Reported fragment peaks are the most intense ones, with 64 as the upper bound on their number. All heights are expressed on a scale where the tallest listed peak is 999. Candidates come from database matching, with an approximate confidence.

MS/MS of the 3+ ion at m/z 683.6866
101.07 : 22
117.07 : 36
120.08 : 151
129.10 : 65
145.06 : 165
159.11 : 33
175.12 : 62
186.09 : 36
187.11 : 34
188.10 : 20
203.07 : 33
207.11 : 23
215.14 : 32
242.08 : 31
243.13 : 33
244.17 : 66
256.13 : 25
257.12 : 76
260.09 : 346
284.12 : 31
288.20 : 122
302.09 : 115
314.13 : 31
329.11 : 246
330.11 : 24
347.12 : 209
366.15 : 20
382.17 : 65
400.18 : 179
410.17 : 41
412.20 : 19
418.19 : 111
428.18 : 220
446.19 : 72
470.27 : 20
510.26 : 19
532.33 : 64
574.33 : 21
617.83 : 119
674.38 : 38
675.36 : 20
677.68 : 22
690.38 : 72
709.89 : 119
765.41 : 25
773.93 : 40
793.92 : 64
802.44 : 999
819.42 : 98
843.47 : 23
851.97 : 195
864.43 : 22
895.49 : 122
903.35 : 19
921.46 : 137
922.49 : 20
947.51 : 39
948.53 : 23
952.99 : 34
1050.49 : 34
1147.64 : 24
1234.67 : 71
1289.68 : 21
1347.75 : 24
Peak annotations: y1 at 175.12, y2 at 288.20, y6 at 690.38, y7 at 819.42, y8 at 947.51, y10 at 1147.64, y10(2+) at 574.33, y11 at 1234.67, y11(2+) at 617.83, y12 at 1347.75, y12(2+) at 674.38, y13(2+) at 709.89, y14(2+) at 773.93, y15(2+) at 802.44, y16(2+) at 851.97, y17(2+) at 895.49, y18(2+) at 952.99, b2 at 145.06, b3 at 260.09, b4 at 347.12, b5 at 446.19, y14-17(2+) at 765.41, y15-17(2+) at 793.92, y16-17(2+) at 843.47, b3-18 at 242.08, b4-18 at 329.11, b5-18 at 428.18, a2 at 117.07, a5 at 418.19, prec-18(3+) at 677.68, internal SV-28 at 159.11, internal GQ at 186.09, internal SV at 187.11, internal DS at 203.07, internal EL-28 at 215.14, internal EL at 243.13, internal GQA at 257.12, immonium Q at 101.07
Candidate peptides:
1) SGDSVGQALSSLKEATTELR [very high]
PTMs: none; Chemical formula: C84H145N25O34; Calculated monoisotopic mass: 2048.0386 Da; Precursor error: -0.3 ppm; Matched intensity: 76%; Bonds covered: 14 of 19; Protein: YtxH domain-containing protein (BSQ49_08330, A0A3S6QQA0); Location: 84-103; Organism: Liquorilactobacillus hordei; Observed mass: 2048.038 Da

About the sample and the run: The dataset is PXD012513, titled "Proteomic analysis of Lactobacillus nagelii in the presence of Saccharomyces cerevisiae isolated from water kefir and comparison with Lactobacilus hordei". The sample: organism: Liquorilactobacillus hordei; strain: TMW 1.1822; material: whole culture cells; treatment: none (single culture); time: 10 hour; medium: water kefir medium. The peptides result from digestion with trypsin. Instrument: Q Exactive HF, HCD.